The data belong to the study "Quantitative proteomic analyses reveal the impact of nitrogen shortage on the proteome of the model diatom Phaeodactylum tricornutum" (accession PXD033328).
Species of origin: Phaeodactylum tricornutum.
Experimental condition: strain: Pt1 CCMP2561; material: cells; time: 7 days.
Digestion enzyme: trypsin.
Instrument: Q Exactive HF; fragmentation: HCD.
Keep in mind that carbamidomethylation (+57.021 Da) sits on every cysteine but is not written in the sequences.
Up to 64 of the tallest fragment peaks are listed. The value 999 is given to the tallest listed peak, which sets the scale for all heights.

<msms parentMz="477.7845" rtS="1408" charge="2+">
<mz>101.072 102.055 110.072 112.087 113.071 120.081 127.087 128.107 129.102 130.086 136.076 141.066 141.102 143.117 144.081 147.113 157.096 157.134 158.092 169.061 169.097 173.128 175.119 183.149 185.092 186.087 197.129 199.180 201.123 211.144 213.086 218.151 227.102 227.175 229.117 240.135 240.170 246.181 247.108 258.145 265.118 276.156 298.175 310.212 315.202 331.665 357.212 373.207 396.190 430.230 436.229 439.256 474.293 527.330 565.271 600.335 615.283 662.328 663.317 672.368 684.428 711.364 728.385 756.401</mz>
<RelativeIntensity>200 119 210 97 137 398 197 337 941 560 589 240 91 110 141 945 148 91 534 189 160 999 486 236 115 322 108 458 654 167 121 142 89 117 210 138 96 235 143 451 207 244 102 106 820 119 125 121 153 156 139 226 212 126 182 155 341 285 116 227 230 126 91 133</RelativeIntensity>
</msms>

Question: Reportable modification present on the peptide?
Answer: No, there is none to report.

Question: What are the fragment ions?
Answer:
147.11	y1 +K
218.15	y2 +A
315.20	y3 +P
430.23	y4 +D
600.34	y6 +AV
227.18	b2 +IL
129.10	y1-H2O
130.09	y1-NH3
201.12	y2-NH3
298.18	y3-NH3
711.36	y7-NH3
199.18	a2
101.07	imm Q

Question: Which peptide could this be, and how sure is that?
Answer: ILQAVDPAK
Probability correct: 0.99

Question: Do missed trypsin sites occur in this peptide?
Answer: No.

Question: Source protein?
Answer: Methenyltetrahydrofolate cyclohydrolase (PTTT1_LOCUS34190, A0A8J9X5X9), residues 110 to 118.